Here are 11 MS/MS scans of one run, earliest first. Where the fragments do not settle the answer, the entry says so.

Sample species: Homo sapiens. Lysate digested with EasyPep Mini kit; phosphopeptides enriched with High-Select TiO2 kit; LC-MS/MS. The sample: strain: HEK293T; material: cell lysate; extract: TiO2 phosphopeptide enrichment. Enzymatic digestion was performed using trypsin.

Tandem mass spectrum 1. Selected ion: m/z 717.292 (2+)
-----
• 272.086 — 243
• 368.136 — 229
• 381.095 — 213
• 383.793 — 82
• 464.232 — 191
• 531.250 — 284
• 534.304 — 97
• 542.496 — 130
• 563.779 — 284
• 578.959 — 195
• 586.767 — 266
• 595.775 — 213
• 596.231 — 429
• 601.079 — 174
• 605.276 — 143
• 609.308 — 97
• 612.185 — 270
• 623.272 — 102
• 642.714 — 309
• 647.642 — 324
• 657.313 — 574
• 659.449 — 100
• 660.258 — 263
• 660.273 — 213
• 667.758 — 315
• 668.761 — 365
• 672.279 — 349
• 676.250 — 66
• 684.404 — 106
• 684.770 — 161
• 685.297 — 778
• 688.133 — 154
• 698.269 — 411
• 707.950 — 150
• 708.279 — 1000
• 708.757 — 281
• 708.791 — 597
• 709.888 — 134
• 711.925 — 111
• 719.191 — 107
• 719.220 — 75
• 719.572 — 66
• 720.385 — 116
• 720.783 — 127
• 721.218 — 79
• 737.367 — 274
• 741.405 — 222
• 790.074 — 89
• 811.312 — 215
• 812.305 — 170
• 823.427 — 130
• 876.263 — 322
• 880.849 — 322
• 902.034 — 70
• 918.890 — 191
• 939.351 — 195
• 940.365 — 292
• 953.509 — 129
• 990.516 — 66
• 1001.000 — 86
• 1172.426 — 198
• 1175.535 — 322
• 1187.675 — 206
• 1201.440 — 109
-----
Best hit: Y(ph)HTESLQNM(ox)SK (medium); YHT(ph)ESLQNM(ox)SK (very low); YHTES(ph)LQNM(ox)SK (very low)
Positional isomers that this scan does not fully resolve.
Annotated peaks, taking the likeliest candidate:
- 381.095: b2+
- 563.779: y10-CH4SO++
- 586.767: y10-H2O++
- 595.775: y10++
- 605.276: y5-H2O+
- 623.272: y5+
- 708.279: prec-H2O++
- 708.791: prec-NH3++
- 811.312: b6+
- 939.351: b7+

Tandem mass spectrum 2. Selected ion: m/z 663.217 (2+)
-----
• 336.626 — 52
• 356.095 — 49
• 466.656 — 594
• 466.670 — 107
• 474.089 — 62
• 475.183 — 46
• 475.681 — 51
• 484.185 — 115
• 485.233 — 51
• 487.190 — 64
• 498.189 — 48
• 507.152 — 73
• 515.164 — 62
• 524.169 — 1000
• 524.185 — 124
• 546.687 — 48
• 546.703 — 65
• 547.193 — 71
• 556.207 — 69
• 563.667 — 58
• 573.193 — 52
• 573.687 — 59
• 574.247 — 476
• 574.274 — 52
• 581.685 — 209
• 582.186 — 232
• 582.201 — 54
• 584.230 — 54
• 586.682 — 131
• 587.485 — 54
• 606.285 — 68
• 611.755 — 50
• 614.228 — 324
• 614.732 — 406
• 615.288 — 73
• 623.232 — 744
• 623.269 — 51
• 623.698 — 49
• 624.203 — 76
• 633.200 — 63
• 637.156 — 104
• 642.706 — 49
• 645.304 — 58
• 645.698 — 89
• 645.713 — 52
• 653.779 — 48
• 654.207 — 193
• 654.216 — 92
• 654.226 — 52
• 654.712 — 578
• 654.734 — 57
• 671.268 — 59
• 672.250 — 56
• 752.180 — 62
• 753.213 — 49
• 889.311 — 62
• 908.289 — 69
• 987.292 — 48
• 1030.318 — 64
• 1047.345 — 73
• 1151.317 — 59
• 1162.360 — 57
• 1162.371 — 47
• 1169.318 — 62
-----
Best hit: YDDY(ph)DRY(ph)R (high)
Formula: C51H70N14O24P2
Calculated monoisotopic mass: 1324.4163 Da
Annotated peaks:
- 336.626: y4-NH3++
- 466.656: y5++
- 474.089: internal-DDY(ph)
- 515.164: y6-H2O++
- 524.169: y6++
- 574.247: y3+
- 581.685: y7++
- 582.186: y7++ M+1
- 614.228: prec-H3PO4++
- 614.732: prec-H3PO4++ M+1
- 637.156: b4+
- 654.207: prec-H2O++
- 654.712: prec-NH3++
- 671.268: y4-H2O+
- 672.250: y4-NH3+
- 752.180: b5+
- 908.289: b6+
- 1030.318: y6-NH3+
- 1047.345: y6+
- 1151.317: b7+
- 1162.360: y7+

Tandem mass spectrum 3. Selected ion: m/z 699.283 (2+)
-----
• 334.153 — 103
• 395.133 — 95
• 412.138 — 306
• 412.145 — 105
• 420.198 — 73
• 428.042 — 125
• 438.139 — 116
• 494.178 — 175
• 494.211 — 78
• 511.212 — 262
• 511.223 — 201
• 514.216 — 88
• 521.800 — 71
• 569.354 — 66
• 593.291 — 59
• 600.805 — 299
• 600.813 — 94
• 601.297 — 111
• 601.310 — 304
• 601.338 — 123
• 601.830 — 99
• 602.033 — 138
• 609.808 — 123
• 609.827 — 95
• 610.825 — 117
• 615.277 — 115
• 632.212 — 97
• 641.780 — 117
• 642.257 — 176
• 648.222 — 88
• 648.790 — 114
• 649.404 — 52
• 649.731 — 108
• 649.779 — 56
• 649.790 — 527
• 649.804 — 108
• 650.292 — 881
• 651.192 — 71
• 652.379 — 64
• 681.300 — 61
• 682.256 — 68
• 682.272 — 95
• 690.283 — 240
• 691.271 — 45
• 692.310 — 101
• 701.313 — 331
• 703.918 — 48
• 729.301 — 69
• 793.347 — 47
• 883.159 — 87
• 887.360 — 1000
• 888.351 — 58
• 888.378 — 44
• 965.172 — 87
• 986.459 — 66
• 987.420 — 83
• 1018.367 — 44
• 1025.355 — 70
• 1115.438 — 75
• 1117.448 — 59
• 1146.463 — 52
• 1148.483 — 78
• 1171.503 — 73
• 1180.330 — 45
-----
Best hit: NHC(cam)VPPY(ph)SESK (medium); NHC(cam)VPPYSES(ph)K (very low); NHC(cam)VPPYS(ph)ESK (very low)
Positional isomers that this scan does not fully resolve.
Annotated peaks, taking the likeliest candidate:
- 412.138: b3+
- 494.178: b4-NH3+
- 511.212: b4+
- 642.257: y10++
- 650.292: prec-H3PO4++
- 690.283: prec-H2O++
- 887.360: y7+
- 1018.367: b8-NH3+
- 1146.463: y9+

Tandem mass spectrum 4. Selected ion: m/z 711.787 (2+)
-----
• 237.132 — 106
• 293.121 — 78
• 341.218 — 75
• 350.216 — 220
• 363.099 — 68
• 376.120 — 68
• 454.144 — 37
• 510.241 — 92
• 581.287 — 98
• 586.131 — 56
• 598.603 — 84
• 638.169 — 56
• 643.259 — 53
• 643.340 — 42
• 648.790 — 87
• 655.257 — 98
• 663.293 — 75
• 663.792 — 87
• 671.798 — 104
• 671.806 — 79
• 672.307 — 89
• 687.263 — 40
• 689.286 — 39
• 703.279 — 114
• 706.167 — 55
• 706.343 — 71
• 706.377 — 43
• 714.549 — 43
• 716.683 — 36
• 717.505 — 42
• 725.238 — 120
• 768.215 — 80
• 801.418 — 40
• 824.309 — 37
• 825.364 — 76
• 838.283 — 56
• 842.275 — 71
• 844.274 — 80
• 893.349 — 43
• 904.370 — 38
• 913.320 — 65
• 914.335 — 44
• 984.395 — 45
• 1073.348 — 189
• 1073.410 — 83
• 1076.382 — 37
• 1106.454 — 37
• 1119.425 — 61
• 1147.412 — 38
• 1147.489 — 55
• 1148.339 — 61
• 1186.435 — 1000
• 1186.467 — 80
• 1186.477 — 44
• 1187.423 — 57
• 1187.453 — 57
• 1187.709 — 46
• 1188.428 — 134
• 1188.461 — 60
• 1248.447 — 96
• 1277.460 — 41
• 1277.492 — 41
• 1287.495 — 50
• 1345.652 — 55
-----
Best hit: HVLC(cam)AY(ph)C(cam)YEK (low); HVLC(cam)AYC(cam)Y(ph)EK (low)
Positional isomers that this scan does not fully resolve.
Annotated peaks, taking the likeliest candidate:
- 237.132: b2+
- 350.216: b3+
- 510.241: b4+
- 581.287: b5+
- 638.169: internal-AY(ph)C(cam)Y
- 643.259: y9++
- 703.279: prec-NH3++
- 824.309: b6+
- 842.275: y5+
- 913.320: y6+
- 1073.348: y7+
- 1147.412: b8+
- 1186.435: y8+

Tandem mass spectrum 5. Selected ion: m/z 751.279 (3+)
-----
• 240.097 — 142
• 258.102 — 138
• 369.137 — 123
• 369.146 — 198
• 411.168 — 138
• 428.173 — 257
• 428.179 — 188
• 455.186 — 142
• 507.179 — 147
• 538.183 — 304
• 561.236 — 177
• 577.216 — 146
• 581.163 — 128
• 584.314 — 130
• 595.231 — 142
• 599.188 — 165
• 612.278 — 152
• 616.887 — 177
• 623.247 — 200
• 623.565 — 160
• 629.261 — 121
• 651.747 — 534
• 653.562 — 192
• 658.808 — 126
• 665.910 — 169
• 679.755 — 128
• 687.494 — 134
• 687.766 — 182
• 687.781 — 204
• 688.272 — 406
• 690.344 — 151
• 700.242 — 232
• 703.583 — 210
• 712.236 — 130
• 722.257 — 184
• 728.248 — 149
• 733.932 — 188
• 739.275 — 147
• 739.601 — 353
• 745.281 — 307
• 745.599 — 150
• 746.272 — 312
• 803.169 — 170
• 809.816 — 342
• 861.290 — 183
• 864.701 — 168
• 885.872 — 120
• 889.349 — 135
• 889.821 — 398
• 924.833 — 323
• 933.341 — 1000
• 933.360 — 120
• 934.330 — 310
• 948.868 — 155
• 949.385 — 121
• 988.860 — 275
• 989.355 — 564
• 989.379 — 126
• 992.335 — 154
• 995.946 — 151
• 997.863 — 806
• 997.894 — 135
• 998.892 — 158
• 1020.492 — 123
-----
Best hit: EQESC(cam)NMANIREY(ph)Y(ph)ER (fairly high)
Formula: C85H132N26O38P2S2
Calculated monoisotopic mass: 2250.8113 Da
Annotated peaks:
- 240.097: b2-H2O+
- 369.137: b3-H2O+
- 538.183: y6++
- 651.747: y8++
- 745.281: prec-H2O+++
- 745.599: prec-NH3+++
- 809.816: y11++
- 861.290: b7-H2O+
- 889.821: y12++
- 924.833: y13-NH3++
- 933.341: y13++
- 988.860: y14-H2O++
- 989.355: y14-NH3++
- 997.863: y14++

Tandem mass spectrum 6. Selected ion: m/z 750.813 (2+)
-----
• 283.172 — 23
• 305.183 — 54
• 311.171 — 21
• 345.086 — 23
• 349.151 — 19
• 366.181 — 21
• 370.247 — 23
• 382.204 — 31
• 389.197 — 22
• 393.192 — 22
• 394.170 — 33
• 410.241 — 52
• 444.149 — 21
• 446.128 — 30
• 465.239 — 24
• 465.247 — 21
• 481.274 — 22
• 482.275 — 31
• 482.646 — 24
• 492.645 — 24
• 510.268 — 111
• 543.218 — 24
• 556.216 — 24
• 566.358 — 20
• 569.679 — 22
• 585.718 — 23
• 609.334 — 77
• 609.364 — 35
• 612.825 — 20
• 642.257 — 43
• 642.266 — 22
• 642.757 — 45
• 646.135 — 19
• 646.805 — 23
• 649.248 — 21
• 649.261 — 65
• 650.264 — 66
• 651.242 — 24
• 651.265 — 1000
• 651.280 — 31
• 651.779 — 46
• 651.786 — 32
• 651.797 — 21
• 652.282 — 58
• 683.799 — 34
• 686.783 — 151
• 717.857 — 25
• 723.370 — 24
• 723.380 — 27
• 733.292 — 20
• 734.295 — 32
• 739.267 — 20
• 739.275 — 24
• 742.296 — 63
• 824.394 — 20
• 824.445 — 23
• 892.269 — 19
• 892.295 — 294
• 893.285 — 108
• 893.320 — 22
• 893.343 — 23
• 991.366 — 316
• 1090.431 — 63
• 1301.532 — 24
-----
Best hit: GAAPNVVY(ph)TY(ph)TGK (high)
Formula: C61H95N15O25P2
Calculated monoisotopic mass: 1499.6099 Da
Annotated peaks:
- 305.183: y3+
- 311.171: internal-PNV
- 345.086: internal-Y(ph)T
- 393.192: b5-H2O+
- 394.170: b5-NH3+
- 410.241: internal-PNVV
- 482.275: a6+
- 510.268: b6+
- 556.216: internal-NVVY(ph)
- 609.334: b7+
- 642.257: y10-H2O++
- 642.757: y10-NH3++
- 649.261: y5+
- 651.265: y10++
- 686.783: y11++
- 742.296: prec-NH3++
- 892.295: y6+
- 991.366: y7+
- 1090.431: y8+
- 1301.532: y10+

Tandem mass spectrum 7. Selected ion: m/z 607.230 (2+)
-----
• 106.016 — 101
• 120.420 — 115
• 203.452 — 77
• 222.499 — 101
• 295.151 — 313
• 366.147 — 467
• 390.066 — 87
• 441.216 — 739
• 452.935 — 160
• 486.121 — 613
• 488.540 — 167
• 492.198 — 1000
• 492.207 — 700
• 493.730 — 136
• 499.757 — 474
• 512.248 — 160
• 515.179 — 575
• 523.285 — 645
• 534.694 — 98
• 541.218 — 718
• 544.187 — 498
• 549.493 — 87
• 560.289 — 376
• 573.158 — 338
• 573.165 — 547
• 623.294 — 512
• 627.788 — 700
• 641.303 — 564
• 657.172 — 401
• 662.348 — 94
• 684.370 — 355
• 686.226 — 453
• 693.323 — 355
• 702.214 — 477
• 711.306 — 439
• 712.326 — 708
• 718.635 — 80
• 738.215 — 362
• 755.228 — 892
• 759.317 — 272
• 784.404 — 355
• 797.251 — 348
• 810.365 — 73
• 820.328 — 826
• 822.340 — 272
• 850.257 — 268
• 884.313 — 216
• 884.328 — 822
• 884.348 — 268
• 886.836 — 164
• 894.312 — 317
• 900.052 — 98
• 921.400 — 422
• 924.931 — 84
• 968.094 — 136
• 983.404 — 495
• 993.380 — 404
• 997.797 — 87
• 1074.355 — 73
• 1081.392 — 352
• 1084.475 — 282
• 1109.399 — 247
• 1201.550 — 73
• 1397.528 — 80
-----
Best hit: DDVY(ph)EAFM(ox)K (high)
Formula: C50H73N10O21PS
Calculated monoisotopic mass: 1212.4410 Da
Annotated peaks:
- 366.147: internal-AFM(ox)
- 441.216: y3+
- 492.198: y7++
- 512.248: y4+
- 573.158: b4+
- 623.294: y5-H2O+
- 641.303: y5+
- 702.214: b5+
- 755.228: b6-H2O+
- 820.328: y6-CH4SO+
- 884.328: y6+
- 983.404: y7+
- 1081.392: y8-NH3+

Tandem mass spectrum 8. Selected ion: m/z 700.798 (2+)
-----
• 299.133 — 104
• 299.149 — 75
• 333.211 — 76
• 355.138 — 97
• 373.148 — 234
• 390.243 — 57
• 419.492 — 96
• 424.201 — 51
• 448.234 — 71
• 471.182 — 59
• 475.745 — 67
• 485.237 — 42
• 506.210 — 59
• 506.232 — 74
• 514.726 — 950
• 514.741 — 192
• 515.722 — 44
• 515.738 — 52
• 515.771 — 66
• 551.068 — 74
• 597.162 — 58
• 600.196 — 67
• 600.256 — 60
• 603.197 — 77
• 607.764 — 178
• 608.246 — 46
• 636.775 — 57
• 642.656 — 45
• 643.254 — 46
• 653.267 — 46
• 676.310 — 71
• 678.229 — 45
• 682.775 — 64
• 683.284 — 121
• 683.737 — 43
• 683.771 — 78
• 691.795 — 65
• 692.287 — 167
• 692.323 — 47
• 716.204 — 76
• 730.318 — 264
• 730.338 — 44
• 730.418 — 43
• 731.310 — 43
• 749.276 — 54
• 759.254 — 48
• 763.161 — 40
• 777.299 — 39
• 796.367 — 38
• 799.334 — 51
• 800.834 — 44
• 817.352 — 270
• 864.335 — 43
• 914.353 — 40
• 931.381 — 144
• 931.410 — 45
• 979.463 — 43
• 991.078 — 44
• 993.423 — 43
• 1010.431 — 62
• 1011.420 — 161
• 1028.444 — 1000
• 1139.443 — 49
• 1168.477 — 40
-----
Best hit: EGWPNSPY(ph)GVSK (high)
Formula: C60H86N15O22P
Calculated monoisotopic mass: 1399.5809 Da
Annotated peaks:
- 299.133: internal-PNS
- 333.211: y3+
- 355.138: b3-H2O+
- 373.148: b3+
- 506.210: y9-NH3++
- 514.726: y9++
- 607.764: y10++
- 653.267: b6-H2O+
- 691.795: prec-H2O++
- 692.287: prec-NH3++
- 730.318: y6+
- 799.334: y7-H2O+
- 817.352: y7+
- 914.353: y8-NH3+
- 931.381: y8+
- 1010.431: y9-H2O+
- 1011.420: y9-NH3+
- 1028.444: y9+

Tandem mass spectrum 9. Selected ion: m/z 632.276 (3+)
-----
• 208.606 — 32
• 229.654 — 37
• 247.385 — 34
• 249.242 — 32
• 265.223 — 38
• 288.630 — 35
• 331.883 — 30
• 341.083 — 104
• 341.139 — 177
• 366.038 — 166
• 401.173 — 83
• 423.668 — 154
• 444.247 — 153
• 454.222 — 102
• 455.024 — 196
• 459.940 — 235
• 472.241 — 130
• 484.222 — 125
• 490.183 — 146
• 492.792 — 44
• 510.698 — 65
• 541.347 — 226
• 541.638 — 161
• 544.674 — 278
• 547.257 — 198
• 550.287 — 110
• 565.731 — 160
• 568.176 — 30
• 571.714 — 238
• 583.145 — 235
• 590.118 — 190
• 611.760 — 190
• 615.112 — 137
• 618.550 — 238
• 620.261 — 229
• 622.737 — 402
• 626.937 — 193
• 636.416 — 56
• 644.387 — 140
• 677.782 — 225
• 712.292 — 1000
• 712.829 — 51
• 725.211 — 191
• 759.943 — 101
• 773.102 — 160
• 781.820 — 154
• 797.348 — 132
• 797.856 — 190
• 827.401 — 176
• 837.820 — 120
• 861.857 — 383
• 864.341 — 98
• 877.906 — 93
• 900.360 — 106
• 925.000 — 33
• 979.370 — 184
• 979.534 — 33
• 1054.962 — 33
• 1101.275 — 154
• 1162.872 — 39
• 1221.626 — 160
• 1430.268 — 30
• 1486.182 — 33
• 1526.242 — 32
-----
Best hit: ATEGIAMEIDY(ph)ASC(cam)KR (fairly high)
Formula: C75H124N21O30PS2
Calculated monoisotopic mass: 1893.8002 Da
Annotated peaks:
- 341.139: b4-H2O+
- 423.668: y6-H2O++
- 444.247: a5+
- 454.222: b5-H2O+
- 472.241: b5+
- 490.183: y7++
- 550.287: y4+
- 712.292: y11++
- 797.348: y13++
- 797.856: y13++ M+1
- 861.857: y14++
- 864.341: y6+
- 979.370: y7+

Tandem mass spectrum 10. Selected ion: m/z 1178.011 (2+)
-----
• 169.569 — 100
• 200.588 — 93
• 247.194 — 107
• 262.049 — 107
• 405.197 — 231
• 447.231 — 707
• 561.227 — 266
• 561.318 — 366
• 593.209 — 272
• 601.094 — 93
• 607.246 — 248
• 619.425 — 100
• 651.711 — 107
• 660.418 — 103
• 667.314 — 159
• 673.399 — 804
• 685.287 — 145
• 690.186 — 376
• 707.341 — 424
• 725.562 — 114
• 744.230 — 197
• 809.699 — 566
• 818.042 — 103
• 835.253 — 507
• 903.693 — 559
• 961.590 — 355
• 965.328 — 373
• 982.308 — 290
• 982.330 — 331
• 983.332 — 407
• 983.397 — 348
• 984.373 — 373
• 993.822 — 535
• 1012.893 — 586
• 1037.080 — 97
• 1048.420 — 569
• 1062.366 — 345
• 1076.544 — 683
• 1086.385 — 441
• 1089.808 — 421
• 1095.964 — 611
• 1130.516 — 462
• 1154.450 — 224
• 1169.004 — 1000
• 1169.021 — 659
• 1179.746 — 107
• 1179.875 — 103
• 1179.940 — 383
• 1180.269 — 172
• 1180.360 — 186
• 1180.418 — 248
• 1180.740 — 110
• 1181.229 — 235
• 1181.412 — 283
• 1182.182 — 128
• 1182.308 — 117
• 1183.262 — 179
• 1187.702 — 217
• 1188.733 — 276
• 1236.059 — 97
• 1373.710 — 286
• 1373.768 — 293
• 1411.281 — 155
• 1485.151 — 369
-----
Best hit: FQSDSSSY(ph)PTVDSNSLLGQSR (fairly high)
Formula: C95H148N27O41P
Calculated monoisotopic mass: 2354.0064 Da
Annotated peaks:
- 447.231: y4+
- 673.399: y6+
- 982.330: b8+
- 983.332: b8+ M+1
- 1062.366: b9-NH3+
- 1076.544: y10+
- 1095.964: y20-NH3++
- 1169.004: prec-H2O++
- 1180.418: b10+
- 1181.412: b10+ M+1
- 1373.710: y13+

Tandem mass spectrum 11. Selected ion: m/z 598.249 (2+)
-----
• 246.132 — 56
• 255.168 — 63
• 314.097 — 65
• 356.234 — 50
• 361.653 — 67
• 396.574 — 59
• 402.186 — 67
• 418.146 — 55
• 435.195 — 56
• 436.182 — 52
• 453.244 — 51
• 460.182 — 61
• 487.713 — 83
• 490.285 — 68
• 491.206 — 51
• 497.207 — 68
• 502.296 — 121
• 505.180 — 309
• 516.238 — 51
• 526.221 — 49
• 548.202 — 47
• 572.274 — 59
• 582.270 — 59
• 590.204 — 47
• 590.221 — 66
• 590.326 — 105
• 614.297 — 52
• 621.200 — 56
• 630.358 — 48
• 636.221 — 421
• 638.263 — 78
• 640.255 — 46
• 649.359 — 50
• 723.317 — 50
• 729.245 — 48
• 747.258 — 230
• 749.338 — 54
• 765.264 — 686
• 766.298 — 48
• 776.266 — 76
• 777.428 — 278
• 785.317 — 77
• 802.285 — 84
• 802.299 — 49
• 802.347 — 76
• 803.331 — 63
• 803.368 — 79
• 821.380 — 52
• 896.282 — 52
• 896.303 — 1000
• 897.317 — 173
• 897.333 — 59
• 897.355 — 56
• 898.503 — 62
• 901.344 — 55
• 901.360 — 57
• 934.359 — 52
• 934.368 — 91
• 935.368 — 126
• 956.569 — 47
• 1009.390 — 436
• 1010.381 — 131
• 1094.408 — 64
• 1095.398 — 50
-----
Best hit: SVLMEMSY(ph)R (high)
Formula: C47H79N12O18PS2
Calculated monoisotopic mass: 1194.4814 Da
Annotated peaks:
- 418.146: y2+
- 505.180: y3+
- 636.221: y4+
- 747.258: y5-H2O+
- 765.264: y5+
- 896.303: y6+
- 1009.390: y7+